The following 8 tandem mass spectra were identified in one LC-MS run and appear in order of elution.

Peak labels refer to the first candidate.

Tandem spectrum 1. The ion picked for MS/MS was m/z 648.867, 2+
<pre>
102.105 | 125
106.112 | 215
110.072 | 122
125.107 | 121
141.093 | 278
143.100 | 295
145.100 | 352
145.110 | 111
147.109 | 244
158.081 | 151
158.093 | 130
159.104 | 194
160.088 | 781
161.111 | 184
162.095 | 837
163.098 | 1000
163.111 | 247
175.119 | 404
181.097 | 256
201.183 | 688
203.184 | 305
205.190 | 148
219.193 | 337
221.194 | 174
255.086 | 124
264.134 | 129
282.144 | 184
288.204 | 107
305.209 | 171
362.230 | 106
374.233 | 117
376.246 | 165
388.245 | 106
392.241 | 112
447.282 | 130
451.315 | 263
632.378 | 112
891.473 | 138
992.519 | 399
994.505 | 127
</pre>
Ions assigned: 175.119 -> y1+, 632.378 -> y6+, 891.473 -> y8+, 158.093 -> y1-NH3+
Best match: [+304.2054]-TC[+57.0215]VSLAVSR, probability 0.90

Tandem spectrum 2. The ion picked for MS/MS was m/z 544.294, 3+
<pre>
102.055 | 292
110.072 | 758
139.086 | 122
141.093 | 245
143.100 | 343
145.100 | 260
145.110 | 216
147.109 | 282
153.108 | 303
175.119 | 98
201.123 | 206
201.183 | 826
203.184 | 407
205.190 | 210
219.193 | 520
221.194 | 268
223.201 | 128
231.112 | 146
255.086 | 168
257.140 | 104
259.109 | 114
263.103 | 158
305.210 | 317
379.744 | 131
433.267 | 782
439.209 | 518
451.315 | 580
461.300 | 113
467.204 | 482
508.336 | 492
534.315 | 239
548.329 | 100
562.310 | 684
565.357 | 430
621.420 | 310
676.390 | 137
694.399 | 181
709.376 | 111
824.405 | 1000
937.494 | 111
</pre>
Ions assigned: 451.315 -> y1+, 565.357 -> y2+, 694.399 -> y3+, 433.267 -> b1+, 562.310 -> b2+, 709.376 -> b3+, 824.405 -> b4+, 937.494 -> b5+, 548.329 -> y2-NH3+, 676.390 -> y3-H2O+, 534.315 -> a2+, 102.055 -> imm. E, 305.210 -> whole tag
Best match: [+304.2054]-QEFDLENK[+304.2054], probability 0.90

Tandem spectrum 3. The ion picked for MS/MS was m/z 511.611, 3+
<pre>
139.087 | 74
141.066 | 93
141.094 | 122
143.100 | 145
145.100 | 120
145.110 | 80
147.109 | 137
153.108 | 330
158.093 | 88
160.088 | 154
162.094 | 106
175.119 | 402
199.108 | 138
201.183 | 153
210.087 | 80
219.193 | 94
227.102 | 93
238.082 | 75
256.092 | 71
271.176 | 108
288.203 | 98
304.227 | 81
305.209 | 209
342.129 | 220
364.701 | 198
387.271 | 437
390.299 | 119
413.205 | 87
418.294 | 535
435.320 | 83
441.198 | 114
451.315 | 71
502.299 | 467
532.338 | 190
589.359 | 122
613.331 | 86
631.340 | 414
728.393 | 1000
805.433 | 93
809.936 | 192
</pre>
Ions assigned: 175.119 -> y1+, 288.203 -> y2+, 387.271 -> y3+, 502.299 -> y4+, 631.340 -> y5+, 728.393 -> y6+, 364.701 -> y6++, 418.294 -> b1+, 532.338 -> b2+, 589.359 -> b3+, 805.433 -> b5+, 158.093 -> y1-NH3+, 271.176 -> y2-NH3+, 613.331 -> y5-H2O+, 413.205 -> y7-H2O++, 390.299 -> a1+, 199.108 -> PE-CO internal, 227.102 -> PE internal, 342.129 -> DPE internal, 441.198 -> PEDV internal
Best match: [+304.2054]-LNGTDPEDVIR, probability 0.99

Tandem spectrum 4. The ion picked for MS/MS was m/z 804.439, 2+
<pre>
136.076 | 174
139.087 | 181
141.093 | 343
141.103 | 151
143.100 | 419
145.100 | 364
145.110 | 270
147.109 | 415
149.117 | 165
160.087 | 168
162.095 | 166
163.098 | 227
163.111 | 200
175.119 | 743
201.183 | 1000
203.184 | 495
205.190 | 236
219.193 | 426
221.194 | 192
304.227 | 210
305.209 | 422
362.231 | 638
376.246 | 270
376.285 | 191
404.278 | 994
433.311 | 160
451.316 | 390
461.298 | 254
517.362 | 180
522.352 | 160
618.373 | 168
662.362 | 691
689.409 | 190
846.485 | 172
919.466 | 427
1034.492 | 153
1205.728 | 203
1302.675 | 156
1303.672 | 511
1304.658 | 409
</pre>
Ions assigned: 175.119 -> y1+, 919.466 -> y8+, 1034.492 -> y9+, 362.231 -> b1+, 461.298 -> b2+, 689.409 -> b4+, 433.311 -> a2+, 305.209 -> whole tag
Best match: [+304.2054]-GVIDMGNSLIER, probability 0.90

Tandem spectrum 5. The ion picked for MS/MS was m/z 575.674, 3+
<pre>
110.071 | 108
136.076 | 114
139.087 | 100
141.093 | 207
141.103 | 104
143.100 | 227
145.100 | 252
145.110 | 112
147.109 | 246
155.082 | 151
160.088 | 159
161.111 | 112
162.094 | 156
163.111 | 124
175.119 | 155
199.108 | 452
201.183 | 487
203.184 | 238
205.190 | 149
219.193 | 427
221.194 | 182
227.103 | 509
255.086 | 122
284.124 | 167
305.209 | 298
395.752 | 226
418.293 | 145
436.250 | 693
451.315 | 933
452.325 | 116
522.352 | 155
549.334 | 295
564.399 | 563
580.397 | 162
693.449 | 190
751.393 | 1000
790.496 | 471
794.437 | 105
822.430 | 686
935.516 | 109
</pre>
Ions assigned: 451.315 -> y1+, 564.399 -> y2+, 693.449 -> y3+, 790.496 -> y4+, 395.752 -> y4++, 436.250 -> b1+, 549.334 -> b2+, 751.393 -> b4+, 822.430 -> b5+, 935.516 -> b6+, 794.437 -> a5+, 199.108 -> PE-CO internal, 227.103 -> PE internal, 305.209 -> whole tag
Best match: [+304.2054]-MISDAIPELK[+304.2054], probability 0.99

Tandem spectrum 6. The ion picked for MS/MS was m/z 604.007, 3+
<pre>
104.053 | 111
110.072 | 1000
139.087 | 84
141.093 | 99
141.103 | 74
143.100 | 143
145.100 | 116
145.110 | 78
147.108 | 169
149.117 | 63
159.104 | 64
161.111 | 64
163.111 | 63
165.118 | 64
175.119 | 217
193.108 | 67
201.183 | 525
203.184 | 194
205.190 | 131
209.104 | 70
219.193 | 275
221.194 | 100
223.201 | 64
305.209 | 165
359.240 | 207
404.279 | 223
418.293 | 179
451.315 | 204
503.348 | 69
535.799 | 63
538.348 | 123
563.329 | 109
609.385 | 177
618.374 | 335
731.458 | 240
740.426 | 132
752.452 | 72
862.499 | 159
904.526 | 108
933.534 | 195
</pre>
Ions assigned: 451.315 -> y1+, 538.348 -> y2+, 609.385 -> y3+, 740.426 -> y4+, 404.279 -> b1+, 503.348 -> b2+, 618.374 -> b3+, 731.458 -> b4+, 862.499 -> b5+, 933.534 -> b6+, 535.799 -> b7++, 209.104 -> AH internal, 104.053 -> imm. M, 110.072 -> imm. H, 305.209 -> whole tag
Best match: [+304.2054]-VVDLMAHMASK[+304.2054], probability 0.99

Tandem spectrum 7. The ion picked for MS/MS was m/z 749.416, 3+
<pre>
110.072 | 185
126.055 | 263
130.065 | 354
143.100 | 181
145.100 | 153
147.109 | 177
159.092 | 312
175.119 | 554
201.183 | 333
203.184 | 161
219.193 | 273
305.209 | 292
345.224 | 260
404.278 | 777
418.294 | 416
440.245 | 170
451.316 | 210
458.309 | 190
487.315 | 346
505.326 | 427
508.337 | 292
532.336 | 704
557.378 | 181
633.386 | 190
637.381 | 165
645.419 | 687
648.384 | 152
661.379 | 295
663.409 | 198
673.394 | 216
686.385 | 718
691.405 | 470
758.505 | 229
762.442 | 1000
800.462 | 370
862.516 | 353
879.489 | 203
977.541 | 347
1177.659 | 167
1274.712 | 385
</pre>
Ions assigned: 175.119 -> y1+, 345.224 -> y3+, 458.309 -> y4+, 557.378 -> y5+, 800.462 -> y7+, 418.294 -> b1+, 532.336 -> b2+, 645.419 -> b3+, 758.505 -> b4+
Best match: [+304.2054]-LNIISNLDC[+57.0215]VNEVIGIR, probability 0.99

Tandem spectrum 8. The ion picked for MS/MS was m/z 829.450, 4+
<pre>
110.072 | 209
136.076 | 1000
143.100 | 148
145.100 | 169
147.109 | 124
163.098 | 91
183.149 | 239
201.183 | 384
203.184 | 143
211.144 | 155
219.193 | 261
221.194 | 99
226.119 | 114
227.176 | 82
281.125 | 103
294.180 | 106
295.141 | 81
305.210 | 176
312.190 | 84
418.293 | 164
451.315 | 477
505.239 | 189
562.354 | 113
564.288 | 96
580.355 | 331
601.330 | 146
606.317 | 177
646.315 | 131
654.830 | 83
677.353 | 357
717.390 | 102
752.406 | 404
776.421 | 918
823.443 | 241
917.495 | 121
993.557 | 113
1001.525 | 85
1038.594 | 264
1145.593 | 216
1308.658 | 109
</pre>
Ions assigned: 451.315 -> y1+, 580.355 -> y2+, 752.406 -> y4+, 823.443 -> y5+, 993.557 -> y7+, 717.390 -> y11++, 606.317 -> b2+, 677.353 -> b3+, 776.421 -> b4+, 1001.525 -> b7+, 1145.593 -> b9+, 1308.658 -> b10+, 562.354 -> y2-H2O+, 183.149 -> PL-CO internal, 211.144 -> PL internal, 226.119 -> PGA internal, 227.176 -> LI internal, 294.180 -> PLT-H2O internal, 312.190 -> PLT internal, 136.076 -> imm. Y, 305.210 -> whole tag
Best match: [+304.2054]-WDAVPGASGYLILYAPLTEGLAGDEK[+304.2054], probability 0.90

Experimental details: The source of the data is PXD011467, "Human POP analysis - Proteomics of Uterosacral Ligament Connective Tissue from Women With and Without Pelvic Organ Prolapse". The specimen is from Homo sapiens. Sample conditions: material: uterosacral ligament connective tissue. The proteins were cleaved with trypsin. Acquisition instrument: Q Exactive.